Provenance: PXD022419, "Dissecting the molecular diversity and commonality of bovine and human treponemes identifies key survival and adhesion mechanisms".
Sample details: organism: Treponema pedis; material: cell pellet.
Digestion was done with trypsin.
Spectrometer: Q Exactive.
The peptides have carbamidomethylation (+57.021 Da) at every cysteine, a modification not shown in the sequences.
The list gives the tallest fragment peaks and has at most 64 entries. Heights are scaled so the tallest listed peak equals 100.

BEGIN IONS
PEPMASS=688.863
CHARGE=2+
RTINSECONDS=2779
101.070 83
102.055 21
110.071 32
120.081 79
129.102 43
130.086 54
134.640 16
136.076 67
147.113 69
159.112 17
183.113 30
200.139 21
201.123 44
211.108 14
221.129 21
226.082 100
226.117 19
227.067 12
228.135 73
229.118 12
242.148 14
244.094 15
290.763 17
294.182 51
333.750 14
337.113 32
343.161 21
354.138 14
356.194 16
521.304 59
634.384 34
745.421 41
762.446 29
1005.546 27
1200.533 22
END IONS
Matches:
  ENQGSVQINLFK [99%]
PTMs: none
Calculated mass: 1375.7096 Da
Observed mass: 1375.711 Da
Explained peaks:
147.113 → y1
294.182 → y2
521.304 → y4
634.384 → y5
762.446 → y6
244.094 → b2
129.102 → y1-H2O
130.086 → y1-NH3
745.421 → y6-NH3
226.082 → b2-H2O
227.067 → b2-NH3
354.138 → b3-H2O
102.055 → a1
200.139 → VQ-CO internal
228.135 → VQ internal
242.148 → QI internal
356.194 → QIN internal
101.070 → Imm-Q
120.081 → Imm-F